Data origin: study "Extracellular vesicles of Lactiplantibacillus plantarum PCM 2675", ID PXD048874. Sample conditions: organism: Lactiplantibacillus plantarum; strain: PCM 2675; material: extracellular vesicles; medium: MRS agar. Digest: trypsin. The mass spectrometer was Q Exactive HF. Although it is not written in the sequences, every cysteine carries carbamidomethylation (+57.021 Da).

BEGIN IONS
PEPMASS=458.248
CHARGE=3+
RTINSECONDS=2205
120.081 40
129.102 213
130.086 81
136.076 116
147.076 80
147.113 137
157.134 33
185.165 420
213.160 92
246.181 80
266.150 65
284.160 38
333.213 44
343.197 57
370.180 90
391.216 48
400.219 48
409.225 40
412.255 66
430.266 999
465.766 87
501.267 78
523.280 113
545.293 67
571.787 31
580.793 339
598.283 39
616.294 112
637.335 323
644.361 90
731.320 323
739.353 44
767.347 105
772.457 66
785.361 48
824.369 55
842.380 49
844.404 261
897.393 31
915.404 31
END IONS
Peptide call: VLDN[Deamidated]GTKVDPSVK
Probability correct: 99%
Mods: deamidation on N4; Cleavages seen: 11 of 12; Observed mass: 1371.722 Da
Explained peaks:
| m/z | ion |
|---|---|
| 129.102 | y1-H2O |
| 130.086 | y1-NH3 |
| 147.113 | y1 |
| 185.165 | a2 |
| 213.160 | b2 |
| 246.181 | y2 |
| 266.150 | int PSV-H2O |
| 284.160 | int PSV |
| 333.213 | y3 |
| 343.197 | int KVD |
| 412.255 | y4-H2O |
| 430.266 | y4 |
| 465.766 | y9++ |
| 523.280 | y10++ |
| 545.293 | y5 |
| 571.787 | y11-H2O++ |
| 580.793 | y11++ |
| 637.335 | y12++ |
| 644.361 | y6 |
| 772.457 | y7 |